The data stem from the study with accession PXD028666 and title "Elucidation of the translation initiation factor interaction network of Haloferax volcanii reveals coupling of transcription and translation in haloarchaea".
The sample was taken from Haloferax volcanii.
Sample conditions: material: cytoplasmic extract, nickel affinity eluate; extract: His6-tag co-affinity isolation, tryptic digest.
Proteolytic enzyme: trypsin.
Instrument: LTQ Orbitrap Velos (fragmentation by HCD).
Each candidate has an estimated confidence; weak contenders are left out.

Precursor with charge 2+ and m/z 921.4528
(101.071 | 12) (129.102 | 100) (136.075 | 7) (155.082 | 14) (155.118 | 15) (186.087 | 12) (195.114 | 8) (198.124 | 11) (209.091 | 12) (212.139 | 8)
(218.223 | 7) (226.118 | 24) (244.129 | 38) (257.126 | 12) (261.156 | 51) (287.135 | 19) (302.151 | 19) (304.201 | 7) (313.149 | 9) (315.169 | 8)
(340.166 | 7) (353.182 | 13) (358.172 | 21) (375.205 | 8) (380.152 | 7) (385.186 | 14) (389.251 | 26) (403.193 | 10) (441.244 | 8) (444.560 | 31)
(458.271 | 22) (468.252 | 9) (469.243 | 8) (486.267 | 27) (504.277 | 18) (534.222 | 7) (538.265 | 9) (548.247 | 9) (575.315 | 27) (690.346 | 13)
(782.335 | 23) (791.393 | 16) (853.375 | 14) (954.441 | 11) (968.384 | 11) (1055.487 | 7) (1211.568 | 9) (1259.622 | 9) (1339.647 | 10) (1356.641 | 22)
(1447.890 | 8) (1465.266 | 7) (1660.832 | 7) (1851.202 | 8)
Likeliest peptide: KTGQAPGFTYTDAN[+0.9840]KNK, probability 98%
Modifications: deamidation on N14
Explained intensity: 59%
Bonds covered: 7 of 16
Protein's organism: Equus caballus
Precursor neutral mass: 1840.891 Da
Ion assignments:
* 129.10 = y1-H2O+
* 261.16 = y2+
* 244.13 = y2-NH3+
* 575.32 = y5+
* 486.27 = b5+
* 389.25 = y3+
* 226.12 = internal APG
* 1356.64 = y12+
* 458.27 = a5+
* 358.17 = internal N[+0.9840]KN
* 287.14 = internal TGQ
* 302.15 = internal PGF
* 504.28 = y4+
* 791.39 = y7+
* 690.35 = y6+
* 101.07 = Q immonium
* 257.13 = internal GQA
* 468.25 = b5-H2O+
* 212.14 = b2-H2O+
* 469.24 = b5-NH3+
* 136.08 = Y immonium